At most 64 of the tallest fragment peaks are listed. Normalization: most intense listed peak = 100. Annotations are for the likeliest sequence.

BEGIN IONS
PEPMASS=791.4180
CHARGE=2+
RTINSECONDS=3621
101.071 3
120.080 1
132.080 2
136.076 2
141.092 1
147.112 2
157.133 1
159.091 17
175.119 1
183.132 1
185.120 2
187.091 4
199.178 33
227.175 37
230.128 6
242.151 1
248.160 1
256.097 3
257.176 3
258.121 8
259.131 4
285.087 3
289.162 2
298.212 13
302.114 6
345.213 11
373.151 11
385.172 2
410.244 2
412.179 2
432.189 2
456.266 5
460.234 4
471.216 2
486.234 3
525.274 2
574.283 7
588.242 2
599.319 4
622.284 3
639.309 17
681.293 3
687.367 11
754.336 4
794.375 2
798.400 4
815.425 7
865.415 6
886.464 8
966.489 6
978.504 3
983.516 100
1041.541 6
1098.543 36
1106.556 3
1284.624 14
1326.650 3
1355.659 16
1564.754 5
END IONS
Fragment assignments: y1 +K 147.112; y2 +T 248.160; y3 +P 345.213; y5 +ND 574.283; y6 +L 687.367; y7 +Q 815.425; y8 +A 886.464; y9 +P 983.516; y10 +D 1098.543; y11 +W 1284.624; y12 +A 1355.659; b2 +LL 227.175; b3 +A 298.212; b5 +WD 599.319; y7-NH3 798.400; y9-NH3 966.489; a2 199.178; internal AW-CO 230.128; internal QL 242.151; internal AW 258.121; internal WD 302.114; internal AWD 373.151; internal QLND 471.216; internal LAWD 486.234; internal PAQLND 639.309; imm Q 101.071; imm W 159.091
ID: LLAWDPAQLNDPTK (prob. 0.99)
Mods: none | Chemical formula: C72H112N18O22 | Precursor mass error: +1.0 ppm | Share of listed intensity explained: 81% | Cleavages seen: 11 of 13 | Source protein: Zona pellucida sperm-binding protein 3-like (ZP3, A0AAD8D2L1) | Residues: 254-267 | Observed mass: 1580.821 Da
Likely co-fragmented peptide: QQGYQIAIYNDNR [z=2] - y1 175.119; y2 289.162; y5 681.293; y6 794.375; y7 865.415; y8 978.504; y9 1106.556; y11 1326.650

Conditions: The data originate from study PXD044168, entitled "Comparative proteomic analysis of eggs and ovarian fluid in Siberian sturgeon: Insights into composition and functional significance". The sample derives from Acipenser baerii. Cleavage enzyme: trypsin. Run on Orbitrap Exploris 480.